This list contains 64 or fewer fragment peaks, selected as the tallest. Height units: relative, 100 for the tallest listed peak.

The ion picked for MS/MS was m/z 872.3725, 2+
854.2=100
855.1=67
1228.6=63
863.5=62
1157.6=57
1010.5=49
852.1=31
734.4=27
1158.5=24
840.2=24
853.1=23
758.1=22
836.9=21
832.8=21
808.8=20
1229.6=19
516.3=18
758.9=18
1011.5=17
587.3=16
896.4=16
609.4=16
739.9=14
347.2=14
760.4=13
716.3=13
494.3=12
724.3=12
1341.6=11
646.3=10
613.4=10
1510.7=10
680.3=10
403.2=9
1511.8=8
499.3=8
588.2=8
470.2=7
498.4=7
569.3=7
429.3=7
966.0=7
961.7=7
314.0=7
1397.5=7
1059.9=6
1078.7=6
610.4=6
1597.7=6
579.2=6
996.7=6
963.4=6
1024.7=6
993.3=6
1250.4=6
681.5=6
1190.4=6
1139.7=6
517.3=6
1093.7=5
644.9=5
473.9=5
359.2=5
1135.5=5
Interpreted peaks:
347.2  y3
403.2  b4
494.3  y4
498.4  b5-H2O
516.3  b5
517.3  b5 M+1
569.3  b6-H2O
587.3  b6
588.2  b6 M+1
609.4  y5
610.4  y5 M+1
716.3  b7-H2O
724.3  y6
734.4  b7
836.9  y14^2
863.5  prec-H2O^2
896.4  y7
1010.5  y8
1011.5  y8 M+1
1135.5  b10
1157.6  y9
1158.5  y9 M+1
1228.6  y10
1229.6  y10 M+1
1250.4  b11
1341.6  y11
1397.5  b12
1510.7  b13
1511.8  b13 M+1
1597.7  b14
Assignment: ADTDLAM[+15.9949]ND[+57.0215]DDFLSK
Est. probability: 0.35
Competing matches: ADTDLAM[+15.9949]NDD[+57.0215]DFLSK, 0.35
The peaks do not settle the modification site.
Precursor neutral mass: 1742.730 Da

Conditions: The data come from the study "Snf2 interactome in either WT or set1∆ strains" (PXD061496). Organism: Saccharomyces cerevisiae. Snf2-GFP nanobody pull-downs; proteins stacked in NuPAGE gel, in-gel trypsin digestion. Sample conditions: material: Snf2-GFP affinity purification; extract: GFP nanobody pull-down, in-gel trypsin digest. Protein digestion was performed with trypsin. The peptides were measured on Orbitrap Fusion. Expect fragment mass errors of up to 0.5 m/z.